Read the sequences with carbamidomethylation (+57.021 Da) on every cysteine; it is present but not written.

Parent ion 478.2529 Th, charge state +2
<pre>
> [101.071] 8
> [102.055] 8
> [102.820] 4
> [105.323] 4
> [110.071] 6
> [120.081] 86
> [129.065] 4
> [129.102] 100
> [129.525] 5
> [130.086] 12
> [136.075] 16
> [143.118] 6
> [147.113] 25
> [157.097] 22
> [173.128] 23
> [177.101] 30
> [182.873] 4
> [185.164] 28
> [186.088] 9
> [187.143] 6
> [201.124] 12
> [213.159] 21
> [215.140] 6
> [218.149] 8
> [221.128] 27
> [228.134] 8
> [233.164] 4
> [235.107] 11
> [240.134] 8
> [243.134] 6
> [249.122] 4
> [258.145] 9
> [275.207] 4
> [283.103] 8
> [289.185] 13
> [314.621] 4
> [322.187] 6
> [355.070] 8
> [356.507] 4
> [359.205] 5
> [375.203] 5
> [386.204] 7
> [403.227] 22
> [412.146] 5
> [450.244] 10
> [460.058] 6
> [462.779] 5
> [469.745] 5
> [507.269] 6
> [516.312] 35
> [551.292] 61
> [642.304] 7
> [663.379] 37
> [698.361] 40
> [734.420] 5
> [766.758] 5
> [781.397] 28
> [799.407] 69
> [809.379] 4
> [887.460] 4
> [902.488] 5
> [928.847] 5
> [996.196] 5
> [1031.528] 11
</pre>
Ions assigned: 101.07 (imm. Q); 120.08 (imm. F); 129.10 (a2); 157.10 (b2); 173.13 (internal VT-CO); 201.12 (internal VT); 221.13 (internal TF-CO); 240.13 (b3-H2O); 249.12 (internal TF); 258.15 (b3); 322.19 (y2); 450.24 (y3); 551.29 (y4); 698.36 (y5); 799.41 (y6)
Leading candidate: GVTFTQFR - 99%
Modifications: none
Intensity explained: 50%
Bonds covered: 5 of 7
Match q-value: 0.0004

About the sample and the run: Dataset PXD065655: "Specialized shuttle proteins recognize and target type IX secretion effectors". Derived from Flavobacterium johnsoniae. Experimental condition: strain: CJ1827 (streptomycin-resistant derivative of ATCC 17061); material: cell lysate; medium: Casitone Yeast Extract (CYE); extract: anti-GFP co-immunoprecipitation after DSSO cross-linking. The digesting enzyme was trypsin. Run on Q Exactive Plus. The software merged each recognised isotope cluster into one peak at charge 1.